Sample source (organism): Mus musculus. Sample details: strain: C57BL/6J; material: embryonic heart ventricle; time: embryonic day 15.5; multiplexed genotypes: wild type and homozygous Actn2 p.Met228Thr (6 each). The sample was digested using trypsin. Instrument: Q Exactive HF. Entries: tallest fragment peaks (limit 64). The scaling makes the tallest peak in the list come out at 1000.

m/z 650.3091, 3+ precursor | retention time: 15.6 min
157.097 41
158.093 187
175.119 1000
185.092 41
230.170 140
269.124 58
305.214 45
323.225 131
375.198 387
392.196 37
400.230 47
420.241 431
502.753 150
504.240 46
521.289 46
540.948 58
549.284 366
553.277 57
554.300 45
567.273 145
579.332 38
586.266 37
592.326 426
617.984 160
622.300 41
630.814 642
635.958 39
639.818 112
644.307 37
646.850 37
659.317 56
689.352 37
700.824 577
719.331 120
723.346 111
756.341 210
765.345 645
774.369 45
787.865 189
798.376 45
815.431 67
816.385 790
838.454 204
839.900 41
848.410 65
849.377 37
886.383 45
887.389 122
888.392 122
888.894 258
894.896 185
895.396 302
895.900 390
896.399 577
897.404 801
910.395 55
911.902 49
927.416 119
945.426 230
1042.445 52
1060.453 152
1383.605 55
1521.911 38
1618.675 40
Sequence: [TMTpro]-DEPSRDEPSQEAER
Match confidence: 99%
Calculated monoisotopic mass: 1947.9095 Da | Intensity explained: 53% | Cleavages seen: 10 of 13 | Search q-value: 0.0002 | Protein match: Gem-associated protein 5 (Gemin5, Q8BX17) | Protein positions: 1394-1407 | Organism: Mus musculus
Assignments:
  157.10 int PS-CO
  158.09 y1-NH3
  175.12 y1
  185.09 int PS
  305.21 whole tag
  375.20 y3
  420.24 b1
  502.75 b6(2+)
  504.24 y4
  521.29 a2
  549.28 b2
  567.27 b7(2+)
  644.31 prec-H2O(3+)
  659.32 b9(2+)
  700.82 y12(2+)
  719.33 y6
  723.35 b10(2+)
  756.34 y13-H2O(2+)
  765.35 y13(2+)
  787.87 b11(2+)
  798.38 y7-H2O
  816.39 y7
  927.42 y8-H2O
  945.43 y8
  1042.45 y9-H2O
  1060.45 y9
  1383.61 y12-NH3